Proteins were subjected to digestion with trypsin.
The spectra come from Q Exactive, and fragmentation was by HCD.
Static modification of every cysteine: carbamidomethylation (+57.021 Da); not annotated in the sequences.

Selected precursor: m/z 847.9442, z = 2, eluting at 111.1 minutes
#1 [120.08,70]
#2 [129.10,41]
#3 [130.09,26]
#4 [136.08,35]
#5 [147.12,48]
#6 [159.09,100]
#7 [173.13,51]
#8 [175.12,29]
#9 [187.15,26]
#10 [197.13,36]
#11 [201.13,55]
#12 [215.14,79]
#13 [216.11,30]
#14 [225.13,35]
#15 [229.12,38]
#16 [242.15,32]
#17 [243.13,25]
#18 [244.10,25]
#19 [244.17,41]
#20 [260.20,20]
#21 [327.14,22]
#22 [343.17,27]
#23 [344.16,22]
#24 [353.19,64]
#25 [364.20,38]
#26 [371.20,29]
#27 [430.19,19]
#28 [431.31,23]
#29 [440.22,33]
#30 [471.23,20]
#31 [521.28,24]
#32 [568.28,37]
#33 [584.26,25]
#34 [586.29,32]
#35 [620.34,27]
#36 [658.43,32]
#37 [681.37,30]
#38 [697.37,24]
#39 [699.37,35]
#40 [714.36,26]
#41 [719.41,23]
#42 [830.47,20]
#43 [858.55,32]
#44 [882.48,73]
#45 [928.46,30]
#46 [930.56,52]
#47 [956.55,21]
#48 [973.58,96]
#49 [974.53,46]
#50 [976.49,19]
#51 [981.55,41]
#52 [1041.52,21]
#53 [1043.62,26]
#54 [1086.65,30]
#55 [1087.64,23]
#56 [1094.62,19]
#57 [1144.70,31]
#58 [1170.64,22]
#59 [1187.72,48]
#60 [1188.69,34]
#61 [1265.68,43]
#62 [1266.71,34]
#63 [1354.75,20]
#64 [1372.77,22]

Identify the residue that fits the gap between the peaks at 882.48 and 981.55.
The interval measures 99.07 and matches valine (V), residue mass 99.07.

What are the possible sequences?
DAGWGNLVYVVNYPK [firm]

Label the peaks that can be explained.
Imm-W at 159.09 | y7 at 882.48 | y1 at 147.12 | y11 at 1265.68 | y8 at 981.55 | y1-H2O at 129.10 | y2 at 244.17 | Imm-Y at 136.08 | y5 at 620.34 | y1-NH3 at 130.09 | y4 at 521.28 | y6 at 719.41 | y9 at 1094.62

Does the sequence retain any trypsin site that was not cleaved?
None.

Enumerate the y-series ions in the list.
y1, y2, y4, y5, y6, y7, y8, y9 and y11.

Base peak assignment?
The peak at m/z 159.09 comes from Imm-W, that is, the immonium ion of tryptophan.